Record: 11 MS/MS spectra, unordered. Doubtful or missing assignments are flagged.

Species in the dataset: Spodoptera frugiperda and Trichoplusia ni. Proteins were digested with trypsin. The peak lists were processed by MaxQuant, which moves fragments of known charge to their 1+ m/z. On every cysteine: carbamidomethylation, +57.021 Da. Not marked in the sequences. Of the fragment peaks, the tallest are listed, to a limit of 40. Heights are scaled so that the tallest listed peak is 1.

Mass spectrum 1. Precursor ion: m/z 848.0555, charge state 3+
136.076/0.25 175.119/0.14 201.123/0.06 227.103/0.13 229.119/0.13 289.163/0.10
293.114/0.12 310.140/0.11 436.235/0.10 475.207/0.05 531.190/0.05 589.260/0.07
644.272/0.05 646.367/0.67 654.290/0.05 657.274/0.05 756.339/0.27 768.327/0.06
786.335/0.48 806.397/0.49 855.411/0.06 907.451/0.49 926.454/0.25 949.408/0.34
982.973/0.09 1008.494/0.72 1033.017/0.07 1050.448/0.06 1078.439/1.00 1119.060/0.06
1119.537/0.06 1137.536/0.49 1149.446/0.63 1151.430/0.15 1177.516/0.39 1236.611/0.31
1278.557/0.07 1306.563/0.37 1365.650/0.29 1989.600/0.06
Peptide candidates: {"EAREDGQYEVEVETTCPLFNR": "confident, 99%"}
Residues the ladder does not order: E1-Q7, P17-L18
Marked peaks:
136.076/0.25(Imm-Y) 175.119/0.14(y1) 201.123/0.06(internal EV-CO) 227.103/0.13(n/a) 229.119/0.13(internal EV) 289.163/0.10(y2)
293.114/0.12(internal YE) 310.140/0.11(n/a) 436.235/0.10(y3) 475.207/0.05(b8++) 531.190/0.05(n/a) 589.260/0.07(b10++)
644.272/0.05(n/a) 646.367/0.67(y5) 654.290/0.05(n/a) 657.274/0.05(n/a) 756.339/0.27(n/a) 768.327/0.06(b7-H2O)
786.335/0.48(b7) 806.397/0.49(y6) 855.411/0.06(n/a) 907.451/0.49(y7) 926.454/0.25(n/a) 949.408/0.34(b8)
982.973/0.09(n/a) 1008.494/0.72(y8) 1033.017/0.07(n/a) 1050.448/0.06(a9) 1078.439/1.00(b9) 1119.060/0.06(n/a)
1119.537/0.06(y9-H2O) 1137.536/0.49(y9) 1149.446/0.63(n/a) 1151.430/0.15(n/a) 1177.516/0.39(b10) 1236.611/0.31(y10)
1278.557/0.07(a11) 1306.563/0.37(b11) 1365.650/0.29(y11) 1989.600/0.06(n/a)

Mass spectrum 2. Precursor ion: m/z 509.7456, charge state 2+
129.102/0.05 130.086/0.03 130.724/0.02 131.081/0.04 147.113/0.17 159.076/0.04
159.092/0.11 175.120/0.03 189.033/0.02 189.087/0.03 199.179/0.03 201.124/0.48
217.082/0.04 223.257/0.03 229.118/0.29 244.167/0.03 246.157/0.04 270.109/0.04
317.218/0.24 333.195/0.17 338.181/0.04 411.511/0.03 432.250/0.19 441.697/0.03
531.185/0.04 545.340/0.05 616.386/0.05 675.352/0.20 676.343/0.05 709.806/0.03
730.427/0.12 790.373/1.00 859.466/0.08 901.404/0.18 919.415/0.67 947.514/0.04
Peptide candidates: {"VEDGWDGIK": "confident, 99%"}
Residues the ladder does not order: G4-W5, G7-I8
Marked peaks:
129.102/0.05(y1-H2O) 130.086/0.03(y1-NH3) 130.724/0.02(n/a) 131.081/0.04(n/a) 147.113/0.17(y1) 159.076/0.04(n/a)
159.092/0.11(Imm-W) 175.120/0.03(n/a) 189.033/0.02(n/a) 189.087/0.03(n/a) 199.179/0.03(n/a) 201.124/0.48(a2)
217.082/0.04(n/a) 223.257/0.03(n/a) 229.118/0.29(b2) 244.167/0.03(n/a) 246.157/0.04(n/a) 270.109/0.04(n/a)
317.218/0.24(y3) 333.195/0.17(n/a) 338.181/0.04(y6++) 411.511/0.03(n/a) 432.250/0.19(y4) 441.697/0.03(n/a)
531.185/0.04(n/a) 545.340/0.05(n/a) 616.386/0.05(n/a) 675.352/0.20(y6) 676.343/0.05(n/a) 709.806/0.03(n/a)
730.427/0.12(n/a) 790.373/1.00(y7) 859.466/0.08(n/a) 901.404/0.18(y8-H2O) 919.415/0.67(y8) 947.514/0.04(n/a)

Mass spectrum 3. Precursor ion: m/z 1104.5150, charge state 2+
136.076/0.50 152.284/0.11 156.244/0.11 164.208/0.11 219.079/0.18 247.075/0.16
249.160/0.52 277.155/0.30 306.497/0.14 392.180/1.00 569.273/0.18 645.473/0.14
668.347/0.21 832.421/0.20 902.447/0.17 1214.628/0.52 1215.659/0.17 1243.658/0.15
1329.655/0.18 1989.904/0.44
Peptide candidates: {"YLDMEDIDPTLAYVQYMK": "fairly confident, 90%"}
Protein match: Protein suppressor of forked (LOC113502731, A0A7E5WIN8)
Protein positions: 365-382
Protein's organism: Trichoplusia ni
Residues the ladder does not order: Y1-L2, M4-L11, A12-Y13, Q15-K18
Marked peaks:
136.076/0.50(Imm-Y) 152.284/0.11(n/a) 156.244/0.11(n/a) 164.208/0.11(n/a) 219.079/0.18(internal DM-CO) 247.075/0.16(internal DM)
249.160/0.52(a2) 277.155/0.30(b2) 306.497/0.14(n/a) 392.180/1.00(b3) 569.273/0.18(y4) 645.473/0.14(n/a)
668.347/0.21(y5) 832.421/0.20(n/a) 902.447/0.17(y7) 1214.628/0.52(n/a) 1215.659/0.17(n/a) 1243.658/0.15(n/a)
1329.655/0.18(n/a) 1989.904/0.44(n/a)

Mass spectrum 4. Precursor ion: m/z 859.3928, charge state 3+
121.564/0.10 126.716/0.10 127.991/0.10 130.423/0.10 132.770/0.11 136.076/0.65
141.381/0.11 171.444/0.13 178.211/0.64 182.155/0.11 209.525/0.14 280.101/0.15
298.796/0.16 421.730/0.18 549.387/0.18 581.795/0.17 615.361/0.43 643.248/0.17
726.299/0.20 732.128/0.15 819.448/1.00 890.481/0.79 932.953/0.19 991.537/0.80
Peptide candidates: {"[Acetyl]-SDYSSM[Oxidation]ATLQNNSQTAGFAAAVQR": "tentative, 60%", "anything else": "tentative, 40%"}
Marked peaks:
121.564/0.10(n/a) 126.716/0.10(n/a) 127.991/0.10(n/a) 130.423/0.10(n/a) 132.770/0.11(n/a) 136.076/0.65(Imm-Y)
141.381/0.11(n/a) 171.444/0.13(n/a) 178.211/0.64(n/a) 182.155/0.11(n/a) 209.525/0.14(n/a) 280.101/0.15(n/a)
298.796/0.16(n/a) 421.730/0.18(n/a) 549.387/0.18(n/a) 581.795/0.17(n/a) 615.361/0.43(y6) 643.248/0.17(n/a)
726.299/0.20(n/a) 732.128/0.15(n/a) 819.448/1.00(y8) 890.481/0.79(y9) 932.953/0.19(n/a) 991.537/0.80(y10)

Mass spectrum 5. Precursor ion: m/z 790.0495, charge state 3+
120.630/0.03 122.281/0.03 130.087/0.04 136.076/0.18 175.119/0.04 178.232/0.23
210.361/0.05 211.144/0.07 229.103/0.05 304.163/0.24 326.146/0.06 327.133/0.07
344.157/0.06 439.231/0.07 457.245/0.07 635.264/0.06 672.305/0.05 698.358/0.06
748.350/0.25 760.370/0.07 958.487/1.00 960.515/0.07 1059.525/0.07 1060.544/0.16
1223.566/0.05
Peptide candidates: {"QGSAIPMTTGTTYTPLITDDER": "fairly confident, 90%"}
Protein match: Probable glycerol kinase (LOC113500107, A0A7E5W8T6)
Protein positions: 473-494
Protein's organism: Trichoplusia ni
Residues the ladder does not order: Q1-A4, P6-Y13, P15-L16, T18-D20
Marked peaks:
120.630/0.03(n/a) 122.281/0.03(n/a) 130.087/0.04(n/a) 136.076/0.18(Imm-Y) 175.119/0.04(y1) 178.232/0.23(n/a)
210.361/0.05(n/a) 211.144/0.07(internal IP) 229.103/0.05(internal PM) 304.163/0.24(y2) 326.146/0.06(b4-H2O) 327.133/0.07(b4-NH3)
344.157/0.06(b4) 439.231/0.07(b5-H2O) 457.245/0.07(b5) 635.264/0.06(y5) 672.305/0.05(n/a) 698.358/0.06(n/a)
748.350/0.25(y6) 760.370/0.07(n/a) 958.487/1.00(y8) 960.515/0.07(n/a) 1059.525/0.07(y9) 1060.544/0.16(n/a)
1223.566/0.05(n/a)

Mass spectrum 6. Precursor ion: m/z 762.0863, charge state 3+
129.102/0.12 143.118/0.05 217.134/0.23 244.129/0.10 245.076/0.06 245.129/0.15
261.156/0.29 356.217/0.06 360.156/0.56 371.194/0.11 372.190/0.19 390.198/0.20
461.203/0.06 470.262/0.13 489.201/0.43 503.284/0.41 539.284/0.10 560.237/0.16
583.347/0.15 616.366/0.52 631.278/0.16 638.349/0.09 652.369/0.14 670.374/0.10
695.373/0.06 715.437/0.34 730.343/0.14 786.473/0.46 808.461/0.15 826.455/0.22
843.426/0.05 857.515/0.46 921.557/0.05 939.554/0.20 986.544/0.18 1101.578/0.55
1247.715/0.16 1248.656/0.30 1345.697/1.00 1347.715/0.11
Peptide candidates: {"VGIEALSVGLPFDEAAVLLENK": "confident, 99%"}
Protein match: leucine--tRNA ligase (LOC113508534, A0A7E5X4Q3)
Protein positions: 1000-1021
Protein's organism: Trichoplusia ni
Residues the ladder does not order: V1-A5, V8-L10, N21-K22
Marked peaks:
129.102/0.12(a2) 143.118/0.05(n/a) 217.134/0.23(internal PF-CO) 244.129/0.10(y2-NH3) 245.076/0.06(internal DE) 245.129/0.15(internal PF)
261.156/0.29(y2) 356.217/0.06(internal LLE) 360.156/0.56(internal PFD) 371.194/0.11(internal GIEA) 372.190/0.19(y3-H2O) 390.198/0.20(y3)
461.203/0.06(n/a) 470.262/0.13(b5) 489.201/0.43(internal PFDE) 503.284/0.41(y4) 539.284/0.10(n/a) 560.237/0.16(internal PFDEA)
583.347/0.15(b6) 616.366/0.52(y5) 631.278/0.16(internal PFDEAA) 638.349/0.09(n/a) 652.369/0.14(b7-H2O) 670.374/0.10(b7)
695.373/0.06(n/a) 715.437/0.34(y6) 730.343/0.14(n/a) 786.473/0.46(y7) 808.461/0.15(b9-H2O) 826.455/0.22(n/a)
843.426/0.05(n/a) 857.515/0.46(y8) 921.557/0.05(n/a) 939.554/0.20(b10) 986.544/0.18(y9) 1101.578/0.55(y10)
1247.715/0.16(n/a) 1248.656/0.30(y11) 1345.697/1.00(y12) 1347.715/0.11(n/a)

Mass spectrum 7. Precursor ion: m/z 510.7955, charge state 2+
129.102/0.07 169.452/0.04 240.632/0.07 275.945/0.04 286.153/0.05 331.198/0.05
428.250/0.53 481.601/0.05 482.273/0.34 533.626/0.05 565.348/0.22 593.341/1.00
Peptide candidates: {"REPPLPPSK": "leaning, 80%", "anything else": "doubtful, 20%"}
Marked peaks:
129.102/0.07(y1-H2O) 169.452/0.04(n/a) 240.632/0.07(b4++) 275.945/0.04(n/a) 286.153/0.05(b2) 331.198/0.05(y3)
428.250/0.53(y4) 481.601/0.05(n/a) 482.273/0.34(n/a) 533.626/0.05(n/a) 565.348/0.22(a5) 593.341/1.00(b5)

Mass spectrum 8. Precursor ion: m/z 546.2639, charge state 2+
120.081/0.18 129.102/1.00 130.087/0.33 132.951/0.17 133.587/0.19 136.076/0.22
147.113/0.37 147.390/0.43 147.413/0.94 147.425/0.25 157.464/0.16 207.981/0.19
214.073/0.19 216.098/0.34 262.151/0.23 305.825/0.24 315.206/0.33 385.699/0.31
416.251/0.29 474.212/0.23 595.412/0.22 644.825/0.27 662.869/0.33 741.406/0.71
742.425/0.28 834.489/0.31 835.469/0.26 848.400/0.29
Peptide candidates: unidentified

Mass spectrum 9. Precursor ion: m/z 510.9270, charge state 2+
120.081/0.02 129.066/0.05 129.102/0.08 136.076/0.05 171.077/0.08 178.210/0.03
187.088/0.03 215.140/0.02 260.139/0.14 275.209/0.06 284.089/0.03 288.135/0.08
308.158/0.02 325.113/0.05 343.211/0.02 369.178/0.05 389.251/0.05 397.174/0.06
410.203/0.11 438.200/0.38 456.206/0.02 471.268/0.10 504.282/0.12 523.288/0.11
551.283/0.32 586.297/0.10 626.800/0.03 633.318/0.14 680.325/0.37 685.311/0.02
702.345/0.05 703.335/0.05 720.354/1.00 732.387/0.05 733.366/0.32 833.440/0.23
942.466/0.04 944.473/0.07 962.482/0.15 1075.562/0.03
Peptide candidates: no peptide assigned

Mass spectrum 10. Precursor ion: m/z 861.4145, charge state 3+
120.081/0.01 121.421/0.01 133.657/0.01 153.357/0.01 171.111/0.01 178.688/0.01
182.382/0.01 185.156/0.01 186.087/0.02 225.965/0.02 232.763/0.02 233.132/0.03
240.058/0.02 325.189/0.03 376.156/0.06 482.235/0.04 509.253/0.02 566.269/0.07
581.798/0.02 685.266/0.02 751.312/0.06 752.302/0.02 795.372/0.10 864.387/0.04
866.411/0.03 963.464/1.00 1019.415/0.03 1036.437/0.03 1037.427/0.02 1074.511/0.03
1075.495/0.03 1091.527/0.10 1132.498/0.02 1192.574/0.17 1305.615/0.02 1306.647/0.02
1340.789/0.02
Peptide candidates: unknown

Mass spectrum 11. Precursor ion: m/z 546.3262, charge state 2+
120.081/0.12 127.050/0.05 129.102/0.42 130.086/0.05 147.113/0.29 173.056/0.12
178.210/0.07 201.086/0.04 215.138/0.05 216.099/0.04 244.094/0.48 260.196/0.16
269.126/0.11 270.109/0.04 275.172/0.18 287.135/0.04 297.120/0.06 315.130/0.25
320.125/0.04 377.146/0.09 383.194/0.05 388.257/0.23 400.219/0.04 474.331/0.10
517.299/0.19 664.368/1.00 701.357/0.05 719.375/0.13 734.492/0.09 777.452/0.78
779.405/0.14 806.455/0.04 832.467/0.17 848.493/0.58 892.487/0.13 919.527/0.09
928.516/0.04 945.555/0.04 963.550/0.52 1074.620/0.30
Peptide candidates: {"KNDFITLLK": "fairly confident, 90%"}
Protein match: Damage-control phosphatase ARMT1 (LOC113505543, A0A7E5WTF8)
Protein positions: 266-274
Protein's organism: Trichoplusia ni
Residues the ladder does not order: N2-D3, F4-I5
Marked peaks:
120.081/0.12(Imm-F) 127.050/0.05(n/a) 129.102/0.42(y1-H2O) 130.086/0.05(y1-NH3) 147.113/0.29(y1) 173.056/0.12(n/a)
178.210/0.07(n/a) 201.086/0.04(n/a) 215.138/0.05(n/a) 216.099/0.04(n/a) 244.094/0.48(n/a) 260.196/0.16(y2)
269.126/0.11(n/a) 270.109/0.04(n/a) 275.172/0.18(n/a) 287.135/0.04(n/a) 297.120/0.06(n/a) 315.130/0.25(n/a)
320.125/0.04(n/a) 377.146/0.09(internal NDF) 383.194/0.05(n/a) 388.257/0.23(n/a) 400.219/0.04(n/a) 474.331/0.10(y4)
517.299/0.19(n/a) 664.368/1.00(n/a) 701.357/0.05(b6-H2O) 719.375/0.13(b6) 734.492/0.09(y6) 777.452/0.78(n/a)
779.405/0.14(n/a) 806.455/0.04(n/a) 832.467/0.17(b7) 848.493/0.58(n/a) 892.487/0.13(n/a) 919.527/0.09(n/a)
928.516/0.04(b8-NH3) 945.555/0.04(b8) 963.550/0.52(y8) 1074.620/0.30(n/a)